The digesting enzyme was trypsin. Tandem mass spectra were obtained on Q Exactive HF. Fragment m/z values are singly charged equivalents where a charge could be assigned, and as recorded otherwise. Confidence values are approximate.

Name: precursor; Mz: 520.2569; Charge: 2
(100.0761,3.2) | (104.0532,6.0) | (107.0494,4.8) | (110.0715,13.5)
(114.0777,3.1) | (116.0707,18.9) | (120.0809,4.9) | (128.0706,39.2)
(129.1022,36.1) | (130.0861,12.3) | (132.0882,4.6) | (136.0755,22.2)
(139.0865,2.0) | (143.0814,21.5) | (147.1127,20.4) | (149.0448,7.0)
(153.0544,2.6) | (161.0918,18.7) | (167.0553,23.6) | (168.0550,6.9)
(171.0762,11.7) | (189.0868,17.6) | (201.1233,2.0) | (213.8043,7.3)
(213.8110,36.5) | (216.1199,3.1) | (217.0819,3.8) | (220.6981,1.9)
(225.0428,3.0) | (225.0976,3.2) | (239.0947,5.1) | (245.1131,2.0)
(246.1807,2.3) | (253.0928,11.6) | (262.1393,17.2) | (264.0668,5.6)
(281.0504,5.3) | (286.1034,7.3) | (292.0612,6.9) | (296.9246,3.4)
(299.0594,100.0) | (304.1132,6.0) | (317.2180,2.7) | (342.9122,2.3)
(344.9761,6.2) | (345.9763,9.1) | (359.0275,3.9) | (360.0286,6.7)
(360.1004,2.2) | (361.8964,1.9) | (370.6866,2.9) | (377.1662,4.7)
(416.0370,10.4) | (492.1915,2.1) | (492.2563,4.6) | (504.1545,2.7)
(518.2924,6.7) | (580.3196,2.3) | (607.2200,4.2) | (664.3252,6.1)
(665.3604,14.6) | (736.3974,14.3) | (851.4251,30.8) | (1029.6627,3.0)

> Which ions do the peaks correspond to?
* 147.1127 = y_1 +K
* 246.1807 = y_2 +V
* 317.2180 = y_3 +A
* 518.2924 = y_5 +NS
* 665.3604 = y_6 +F
* 736.3974 = y_7 +A
* 851.4251 = y_8 +D
* 189.0868 = b_2 +ST
* 304.1132 = b_3 +D
* 129.1022 = y_1-H2O
* 130.0861 = y_1-NH3
* 171.0762 = b_2-H2O
* 286.1034 = b_3-H2O
* 161.0918 = a_2
* 120.0809 = Imm-F

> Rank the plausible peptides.
STDAFNSAVK [0.99]

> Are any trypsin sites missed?
No.